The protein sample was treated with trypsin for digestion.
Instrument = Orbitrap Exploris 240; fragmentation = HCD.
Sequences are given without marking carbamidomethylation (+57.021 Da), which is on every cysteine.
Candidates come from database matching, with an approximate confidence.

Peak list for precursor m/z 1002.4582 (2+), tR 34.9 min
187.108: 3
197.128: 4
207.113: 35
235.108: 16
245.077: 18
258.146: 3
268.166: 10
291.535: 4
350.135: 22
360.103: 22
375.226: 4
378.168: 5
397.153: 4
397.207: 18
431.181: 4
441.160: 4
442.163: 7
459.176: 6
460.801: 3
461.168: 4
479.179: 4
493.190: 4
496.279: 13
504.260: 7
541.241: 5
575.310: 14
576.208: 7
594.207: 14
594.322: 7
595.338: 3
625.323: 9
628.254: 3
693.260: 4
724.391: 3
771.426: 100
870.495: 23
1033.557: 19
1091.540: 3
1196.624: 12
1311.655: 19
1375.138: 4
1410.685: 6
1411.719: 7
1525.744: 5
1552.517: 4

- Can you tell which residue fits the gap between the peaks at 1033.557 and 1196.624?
  The interval measures 163.067 and matches tyrosine (Y), residue mass 163.063.

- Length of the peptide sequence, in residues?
  Peptide length = 17 residues.

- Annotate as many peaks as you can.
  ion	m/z
internal VP	197.128
a2	207.113
b2	235.108
internal DE	245.077
y2-H2O	258.146
internal PVA	268.166
b3	350.135
internal DED	360.103
y3	375.226
internal VDY	378.168
internal PVAE	397.207
internal DYY	442.163
internal DEDV	459.176
b4-H2O	461.168
b4	479.179
internal DVDY	493.190
internal PVAEV	496.279
y4	504.260
y5	575.310
b5	594.207
internal PVAEVE	625.323
y7	771.426
y8	870.495
y9	1033.557
y10	1196.624
y11	1311.655
y13	1525.744

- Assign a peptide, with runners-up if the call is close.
  SFDEDVDYYVPVAEVEK (99%)